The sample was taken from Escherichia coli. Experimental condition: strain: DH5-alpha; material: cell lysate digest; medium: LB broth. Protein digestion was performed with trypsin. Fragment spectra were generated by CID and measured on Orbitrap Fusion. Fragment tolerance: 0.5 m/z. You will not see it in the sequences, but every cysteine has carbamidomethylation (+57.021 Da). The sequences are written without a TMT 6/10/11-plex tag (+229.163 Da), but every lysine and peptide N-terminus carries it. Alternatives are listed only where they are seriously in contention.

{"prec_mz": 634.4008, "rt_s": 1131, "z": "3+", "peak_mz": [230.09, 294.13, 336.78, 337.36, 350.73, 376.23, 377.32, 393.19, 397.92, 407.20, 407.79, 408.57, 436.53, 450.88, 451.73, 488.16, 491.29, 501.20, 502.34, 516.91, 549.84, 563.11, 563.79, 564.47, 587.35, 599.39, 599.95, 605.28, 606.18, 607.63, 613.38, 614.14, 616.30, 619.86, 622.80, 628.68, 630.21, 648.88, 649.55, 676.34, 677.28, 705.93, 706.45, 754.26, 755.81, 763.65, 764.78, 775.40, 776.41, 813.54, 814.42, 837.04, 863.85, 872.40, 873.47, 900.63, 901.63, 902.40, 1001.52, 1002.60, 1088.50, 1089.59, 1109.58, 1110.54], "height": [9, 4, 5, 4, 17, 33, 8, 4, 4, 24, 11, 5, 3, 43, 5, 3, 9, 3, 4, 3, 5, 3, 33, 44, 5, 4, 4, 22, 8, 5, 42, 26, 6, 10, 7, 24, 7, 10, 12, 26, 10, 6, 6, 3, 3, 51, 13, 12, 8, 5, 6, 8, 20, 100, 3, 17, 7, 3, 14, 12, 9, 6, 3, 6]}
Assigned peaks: {"376.23": "y1 +K", "491.29": "y2 +D", "605.28": "y3 +N", "676.34": "y4 +A", "775.40": "y5 +V", "1001.52": "y7 +PE", "501.20": "y7++", "1088.50": "y8 +S", "587.35": "b1 +K", "350.73": "b2++ +L", "813.54": "b3 +L", "407.20": "b3++", "900.63": "b4 +S", "450.88": "b4++", "563.79": "b6++ +PE", "613.38": "b7++ +V", "705.93": "b9++ +AN", "763.65": "b10++ +D", "648.88": "b8++ or y10-H2O++", "628.68": "precursor-H2O+++", "377.32": "y1 isotope", "606.18": "y3 isotope", "677.28": "y4 isotope", "776.41": "y5 isotope", "901.63": "b4 isotope", "1089.59": "y8 isotope"}
Peptide call: KLLSPEVANDK, 0.99
Monoisotopic mass: 1900.1602 Da
Mass error: +10.7 ppm
Intensity explained: 54%
Taxon: Escherichia coli
Measured neutral mass: 1900.181 Da
Order not shown by the fragments: P5-E6